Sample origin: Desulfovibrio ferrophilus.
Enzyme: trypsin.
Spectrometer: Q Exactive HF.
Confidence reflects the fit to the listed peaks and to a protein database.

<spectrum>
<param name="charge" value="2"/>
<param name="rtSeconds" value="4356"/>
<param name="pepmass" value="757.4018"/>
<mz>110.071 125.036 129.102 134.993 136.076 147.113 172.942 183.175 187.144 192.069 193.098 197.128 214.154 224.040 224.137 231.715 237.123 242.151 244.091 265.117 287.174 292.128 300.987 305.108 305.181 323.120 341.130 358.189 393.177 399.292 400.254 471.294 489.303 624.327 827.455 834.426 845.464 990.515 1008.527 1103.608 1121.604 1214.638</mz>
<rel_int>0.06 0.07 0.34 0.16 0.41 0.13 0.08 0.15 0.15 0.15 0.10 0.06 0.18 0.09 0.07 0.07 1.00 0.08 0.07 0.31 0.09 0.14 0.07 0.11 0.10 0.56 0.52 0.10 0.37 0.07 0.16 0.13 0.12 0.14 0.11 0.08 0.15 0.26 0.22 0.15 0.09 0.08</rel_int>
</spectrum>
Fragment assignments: a2 (237.123) | immonium Y (136.076) | b3 (393.177) | y1-H2O (129.102) | b2 (265.117) | y9-H2O (990.515) | y9 (1008.527) | internal QL-CO (214.154) | y4-H2O (400.254) | y8 (845.464) | y10-H2O (1103.608) | internal YQ (292.128) | y1 (147.113) | y5-H2O (471.294) | y5 (489.303) | y8-H2O (827.455) | y3 (305.181) | y10 (1121.604) | y3-H2O (287.174) | internal QL (242.151) | internal EN (244.091)
ID: TYQLYENLALSAK
Confidence in the match: firm, 99%
Modified residues: none; Molecular formula: C69H108N16O22; Calculated mass: 1512.7824 Da; Precursor mass error: +4.4 ppm; Bonds covered: 7 of 12; Species: Desulfovibrio ferrophilus; Neutral mass: 1512.789 Da; Termini: one end was not made by the enzyme